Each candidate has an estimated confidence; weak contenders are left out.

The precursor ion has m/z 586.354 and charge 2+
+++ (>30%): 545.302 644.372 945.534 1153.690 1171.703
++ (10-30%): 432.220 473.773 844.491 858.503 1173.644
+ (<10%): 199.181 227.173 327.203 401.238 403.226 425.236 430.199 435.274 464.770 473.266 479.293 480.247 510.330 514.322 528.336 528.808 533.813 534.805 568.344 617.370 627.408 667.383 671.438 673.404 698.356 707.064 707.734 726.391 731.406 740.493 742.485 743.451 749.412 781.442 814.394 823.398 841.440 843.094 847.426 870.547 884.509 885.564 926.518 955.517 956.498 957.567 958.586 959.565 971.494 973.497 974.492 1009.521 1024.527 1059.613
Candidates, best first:
1) LLSK(hib)VLQER | 90%
PTMs: hydroxyisobutyrylation on K4
Matched intensity: 62%
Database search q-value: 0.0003
Protein's organism: Mus musculus
Order not shown by the fragments: Q7-R9
Assigned peaks: {"y3": 432.220, "y4": 545.302, "y5": 644.372, "y6": 858.503, "y7": 945.534, "y7^2": 473.266, "b2": 227.173, "b4": 528.336, "b5": 627.408, "b6": 740.493, "b4-18": 510.330, "a2": 199.181, "parent": 1171.703, "internal SK(hib)V": 401.238, "internal LSK(hib)V": 514.322}

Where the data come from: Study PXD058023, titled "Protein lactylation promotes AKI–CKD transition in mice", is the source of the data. Sample organism: Mus musculus. The study asks whether protein lactylation drives the transition from acute kidney injury to chronic kidney disease in mice. Severe and moderate ischemic AKI models (35 or 25 min bilateral renal ischemia) were compared, and the lactylome of kidney tissue was profiled over time after injury. For digestion, trypsin was used. The instrument used was timsTOF Pro. Where isotope peaks gave a fragment's charge, it was converted to its singly charged m/z.